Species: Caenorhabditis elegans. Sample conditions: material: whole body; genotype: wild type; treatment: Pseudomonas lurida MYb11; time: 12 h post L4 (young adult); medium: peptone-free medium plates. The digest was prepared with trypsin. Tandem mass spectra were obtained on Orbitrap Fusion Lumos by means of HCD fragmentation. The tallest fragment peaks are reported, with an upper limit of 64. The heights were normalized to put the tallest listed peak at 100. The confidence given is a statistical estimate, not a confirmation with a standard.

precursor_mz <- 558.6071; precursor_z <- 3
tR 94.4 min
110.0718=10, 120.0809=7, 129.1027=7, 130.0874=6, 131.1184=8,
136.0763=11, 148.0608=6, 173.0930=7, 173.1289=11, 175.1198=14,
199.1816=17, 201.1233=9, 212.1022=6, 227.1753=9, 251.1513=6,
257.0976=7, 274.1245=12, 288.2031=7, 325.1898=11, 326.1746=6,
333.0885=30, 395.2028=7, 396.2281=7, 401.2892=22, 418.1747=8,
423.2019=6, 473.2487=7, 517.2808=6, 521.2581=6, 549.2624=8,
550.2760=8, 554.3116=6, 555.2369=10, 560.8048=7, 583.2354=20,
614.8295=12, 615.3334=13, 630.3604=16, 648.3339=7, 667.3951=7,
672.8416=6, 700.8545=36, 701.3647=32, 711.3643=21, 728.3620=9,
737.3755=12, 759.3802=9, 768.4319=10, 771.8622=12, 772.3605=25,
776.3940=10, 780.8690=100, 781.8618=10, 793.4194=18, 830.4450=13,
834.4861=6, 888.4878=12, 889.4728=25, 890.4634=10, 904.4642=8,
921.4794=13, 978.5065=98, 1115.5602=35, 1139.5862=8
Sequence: IC[+57.0215]GDIHGQYNDLLR (prob. 99%)
Calculated mass: 1672.7991 Da | Taxon: Caenorhabditis elegans | Order not shown by the fragments: G3-D4, N10-D11
Interpreted peaks:
110.0718=10 imm. H, 120.0809=7 ?, 129.1027=7 ?, 130.0874=6 ?, 131.1184=8 ?,
136.0763=11 imm. Y, 148.0608=6 ?, 173.0930=7 ?, 173.1289=11 ?, 175.1198=14 y1,
199.1816=17 int(LL-28), 201.1233=9 ?, 212.1022=6 ?, 227.1753=9 int(LL), 251.1513=6 int(IH),
257.0976=7 ?, 274.1245=12 b2, 288.2031=7 y2, 325.1898=11 ?, 326.1746=6 ?,
333.0885=30 int(C[+57.0215]GD), 395.2028=7 ?, 396.2281=7 ?, 401.2892=22 y3, 418.1747=8 ?,
423.2019=6 int(GDIH), 473.2487=7 ?, 517.2808=6 ?, 521.2581=6 ?, 549.2624=8 ?,
550.2760=8 ?, 554.3116=6 ?, 555.2369=10 ?, 560.8048=7 ?, 583.2354=20 ?,
614.8295=12 y10(2+), 615.3334=13 y10(2+) M+1, 630.3604=16 y5, 648.3339=7 ?, 667.3951=7 ?,
672.8416=6 ?, 700.8545=36 y12(2+), 701.3647=32 ?, 711.3643=21 ?, 728.3620=9 ?,
737.3755=12 ?, 759.3802=9 ?, 768.4319=10 ?, 771.8622=12 y13-18(2+), 772.3605=25 y13-17(2+),
776.3940=10 y6-17, 780.8690=100 y13(2+), 781.8618=10 ?, 793.4194=18 y6, 830.4450=13 ?,
834.4861=6 ?, 888.4878=12 ?, 889.4728=25 ?, 890.4634=10 ?, 904.4642=8 y7-17,
921.4794=13 y7, 978.5065=98 y8, 1115.5602=35 y9, 1139.5862=8 ?